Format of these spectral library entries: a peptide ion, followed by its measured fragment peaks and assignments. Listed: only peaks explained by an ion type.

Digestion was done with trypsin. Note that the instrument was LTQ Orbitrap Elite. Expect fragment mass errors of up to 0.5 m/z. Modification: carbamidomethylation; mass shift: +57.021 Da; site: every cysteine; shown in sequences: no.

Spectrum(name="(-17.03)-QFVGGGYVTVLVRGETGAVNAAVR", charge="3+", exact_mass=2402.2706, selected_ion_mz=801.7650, peaks=[
    (415.14,100,"b4"),
    (454.25,101,"b5-H2O"),
    (472.27,158,"b5"),
    (501.33,237,"a6"),
    (529.25,142,"b6"),
    (530.28,432,"y5"),
    (531.38,131,"y5 isotope"),
    (591.88,185,"y12-H2O 2+"),
    (600.89,442,"y12 2+"),
    (629.39,435,"y6"),
    (641.40,229,"y13-H2O 2+"),
    (692.31,539,"b7"),
    (706.94,430,"y14 2+"),
    (757.46,999,"y8"),
    (791.53,584,"b8"),
    (856.53,838,"y17 2+"),
    (858.55,601,"y9"),
    (888.44,436,"b18 2+"),
    (937.48,378,"b19 2+"),
    (938.51,577,"y18 2+"),
    (995.51,488,"y20 2+"),
    (1023.60,917,"y21 2+"),
    (1065.59,966,"b22 2+"),
    (1359.76,244,"b13"),
    (1360.75,112,"b13 isotope")
])
Match confidence: 99%